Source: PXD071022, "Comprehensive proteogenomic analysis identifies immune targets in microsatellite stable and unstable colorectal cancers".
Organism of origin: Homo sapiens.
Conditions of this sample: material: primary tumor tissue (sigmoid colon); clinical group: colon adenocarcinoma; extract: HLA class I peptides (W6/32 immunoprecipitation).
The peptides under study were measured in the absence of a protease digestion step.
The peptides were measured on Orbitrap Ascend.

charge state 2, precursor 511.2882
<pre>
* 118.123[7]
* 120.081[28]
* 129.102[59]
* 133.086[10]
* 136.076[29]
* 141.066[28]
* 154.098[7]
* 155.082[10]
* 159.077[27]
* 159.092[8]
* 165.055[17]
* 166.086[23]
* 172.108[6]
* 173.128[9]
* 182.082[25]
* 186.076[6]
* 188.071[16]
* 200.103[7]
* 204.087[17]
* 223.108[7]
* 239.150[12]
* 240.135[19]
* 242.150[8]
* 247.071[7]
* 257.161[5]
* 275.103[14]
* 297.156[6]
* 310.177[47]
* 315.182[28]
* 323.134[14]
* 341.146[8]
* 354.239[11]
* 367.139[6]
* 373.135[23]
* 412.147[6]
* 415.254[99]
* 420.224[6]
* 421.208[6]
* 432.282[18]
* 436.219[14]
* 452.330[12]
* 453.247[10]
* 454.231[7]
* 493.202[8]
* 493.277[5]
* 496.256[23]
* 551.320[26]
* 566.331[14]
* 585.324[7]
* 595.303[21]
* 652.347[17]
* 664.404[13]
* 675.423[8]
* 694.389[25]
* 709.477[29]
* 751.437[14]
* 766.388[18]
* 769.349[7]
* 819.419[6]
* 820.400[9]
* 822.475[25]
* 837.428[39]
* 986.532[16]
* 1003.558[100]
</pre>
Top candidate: QAASLLQKY
Match confidence: 99%
Modified residues: none
Formula: C46H76N12O14
Precursor error: +1.4 ppm
Intensity explained: 23%
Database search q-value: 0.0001
From protein: BCL-6 corepressor (BCOR, Q6W2J9)
Protein positions: 1342-1350
Taxon: Homo sapiens
Measured neutral mass: 1020.562 Da
Order not shown by the fragments: Q1-A2, L6-Q7
Interpreted peaks: {"y_2": 310.177, "Imm-Y": 136.076, "y_4": 551.320, "y_7": 822.475, "y_1": 182.082, "b_7-H2O": 694.389, "b_6-H2O": 566.331, "y_6": 751.437, "y_5": 664.404, "b_5-H2O": 453.247, "b_4-NH3": 341.146, "b_5-NH3": 454.231, "b_2": 200.103, "y_3-NH3": 421.208, "a_2": 172.108, "y_3-H2O": 420.224}
Apparently also in the isolation window: GEANGVWKY, charge 2, m/z 512.25; its peaks: y_3 496.256, y_5 652.347, y_6 766.388, y_7 837.428